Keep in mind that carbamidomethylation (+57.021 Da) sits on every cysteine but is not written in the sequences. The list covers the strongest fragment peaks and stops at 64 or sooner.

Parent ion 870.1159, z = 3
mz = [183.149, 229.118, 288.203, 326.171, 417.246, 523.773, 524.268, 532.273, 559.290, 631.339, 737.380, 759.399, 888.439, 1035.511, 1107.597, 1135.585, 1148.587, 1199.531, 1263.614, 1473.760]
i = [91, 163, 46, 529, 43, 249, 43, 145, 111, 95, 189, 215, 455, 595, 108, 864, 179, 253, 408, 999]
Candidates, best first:
- VEVRPNGPQSAPIDLFEQVDELR (99%)
Formula: C114H182N32O38
Monoisotopic mass: 2607.3293 Da
Precursor error: -1.3 ppm
Share of listed intensity explained: 92%
Source protein: Biosynthetic arginine decarboxylase (speA, Q88QC7)
Organism: Pseudomonas putida
Order taken from the database: V1-E2, V3-A11, P12-I13, L22-R23
Fragment annotation: 288.203 = y2 | 417.246 = y3 | 532.273 = y4 | 631.339 = y5 | 759.399 = y6 | 888.439 = y7 | 1035.511 = y8 | 1148.587 = y9 | 1263.614 = y10 | 1473.760 = y12 | 737.380 = y12 2+ | 229.118 = b2 | 1135.585 = b11 | 523.773 = b10-H2O 2+ | 524.268 = b10-NH3 2+ | 559.290 = b11-H2O 2+ | 326.171 = int(PID)

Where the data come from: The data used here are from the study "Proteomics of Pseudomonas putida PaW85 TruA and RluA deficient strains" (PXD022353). Derived from Pseudomonas putida KT2440. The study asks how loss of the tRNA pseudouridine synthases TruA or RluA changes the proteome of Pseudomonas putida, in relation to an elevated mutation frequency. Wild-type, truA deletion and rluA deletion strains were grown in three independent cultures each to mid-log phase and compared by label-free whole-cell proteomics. The digesting enzyme was trypsin. Note that the instrument was LTQ Orbitrap XL.